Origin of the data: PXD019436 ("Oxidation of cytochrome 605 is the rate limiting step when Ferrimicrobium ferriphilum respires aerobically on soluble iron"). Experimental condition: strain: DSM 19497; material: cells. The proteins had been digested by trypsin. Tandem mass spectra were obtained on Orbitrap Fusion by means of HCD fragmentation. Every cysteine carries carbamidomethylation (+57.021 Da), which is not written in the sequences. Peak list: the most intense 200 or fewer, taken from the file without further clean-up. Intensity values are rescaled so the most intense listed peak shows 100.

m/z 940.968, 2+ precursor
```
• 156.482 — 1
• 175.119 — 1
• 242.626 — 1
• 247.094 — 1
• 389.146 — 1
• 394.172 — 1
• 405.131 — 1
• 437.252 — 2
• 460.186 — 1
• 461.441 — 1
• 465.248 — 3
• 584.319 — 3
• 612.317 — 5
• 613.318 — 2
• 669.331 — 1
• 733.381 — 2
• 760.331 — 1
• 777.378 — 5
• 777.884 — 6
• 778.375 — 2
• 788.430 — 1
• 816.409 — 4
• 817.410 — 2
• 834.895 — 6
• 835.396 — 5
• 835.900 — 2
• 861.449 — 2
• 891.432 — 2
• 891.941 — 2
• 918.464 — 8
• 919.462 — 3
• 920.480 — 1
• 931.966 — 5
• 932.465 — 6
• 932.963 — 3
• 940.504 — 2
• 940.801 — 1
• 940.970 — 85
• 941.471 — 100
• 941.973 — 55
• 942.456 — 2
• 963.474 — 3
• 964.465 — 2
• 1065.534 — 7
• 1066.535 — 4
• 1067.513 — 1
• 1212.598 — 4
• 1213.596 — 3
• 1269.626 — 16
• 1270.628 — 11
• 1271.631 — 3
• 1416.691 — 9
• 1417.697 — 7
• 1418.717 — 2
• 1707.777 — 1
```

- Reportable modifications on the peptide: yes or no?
  Negative.

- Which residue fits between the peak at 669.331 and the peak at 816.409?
  It works out to 147.078, which fits phenylalanine (F) (residue mass 147.068).

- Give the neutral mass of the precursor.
  1879.921 Da, obtained as 2 × (m/z − 1.00728).

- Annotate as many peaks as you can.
  prec++ isotope = 941.471, prec++ = 940.970, prec++ 2nd isotope = 941.973, y12 = 1269.626, y12 isotope = 1270.628, y13 = 1416.691, y9 = 918.464, y13 isotope = 1417.697, y10 = 1065.534, y15++ = 834.895, prec-NH3++ = 932.465, y14++ isotope = 777.884, y15++ isotope = 835.396, prec-H2O++ = 931.966, y14++ = 777.378, b5 = 612.317, y11 = 1212.598, y10 isotope = 1066.535, b7 = 816.409, b4 = 465.248, prec-NH3++ isotope = 932.963, y9 isotope = 919.462, b8 = 963.474, y12 2nd isotope = 1271.631, a5 = 584.319, y11 isotope = 1213.596, a4 = 437.252, b7 isotope = 817.410, y15++ 2nd isotope = 835.900, y16++ isotope = 891.941, y16++ = 891.432, y6 = 733.381, y8 = 861.449, b5 isotope = 613.318, b6 = 669.331, y1 = 175.119

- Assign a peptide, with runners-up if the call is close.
    VLDHFGFFGGATSEQIR (prob. 99%)

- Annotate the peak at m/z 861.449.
  The peak at m/z 861.449 belongs to y8, i.e. the last 8 residues (GATSEQIR), charge 1+.